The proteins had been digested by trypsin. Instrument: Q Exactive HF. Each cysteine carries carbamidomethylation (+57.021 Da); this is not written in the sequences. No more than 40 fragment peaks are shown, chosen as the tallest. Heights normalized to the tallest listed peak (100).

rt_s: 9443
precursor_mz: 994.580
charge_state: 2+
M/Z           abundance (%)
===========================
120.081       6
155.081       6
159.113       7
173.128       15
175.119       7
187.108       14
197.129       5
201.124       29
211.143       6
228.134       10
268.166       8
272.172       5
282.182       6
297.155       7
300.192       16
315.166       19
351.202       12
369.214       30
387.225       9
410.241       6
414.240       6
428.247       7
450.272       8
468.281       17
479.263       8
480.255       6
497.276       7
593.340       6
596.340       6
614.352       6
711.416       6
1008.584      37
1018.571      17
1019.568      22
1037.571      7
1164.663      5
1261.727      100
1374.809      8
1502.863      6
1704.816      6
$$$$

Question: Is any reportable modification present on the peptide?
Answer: No.

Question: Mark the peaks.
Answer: [(175.119, "y1"), (272.172, "y2"), (711.416, "y7"), (1008.584, "y10"), (1261.727, "y13"), (1502.863, "y15"), (201.124, "b2"), (300.192, "b3"), (387.225, "b4"), (614.352, "b6"), (1374.809, "b14"), (282.182, "b3-H2O"), (369.214, "b4-H2O"), (468.281, "b5-H2O"), (596.340, "b6-H2O"), (173.128, "a2"), (155.081, "PG internal"), (159.113, "VS-CO internal"), (187.108, "VS internal"), (197.129, "VP internal"), (211.143, "IP internal"), (228.134, "VQ internal"), (268.166, "IPG internal"), (297.155, "SVQ-H2O internal"), (315.166, "SVQ internal"), (351.202, "PGVP internal")]

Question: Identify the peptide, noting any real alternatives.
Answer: {"SLVSVQIPGVPLSPLSAAPR": "confident"}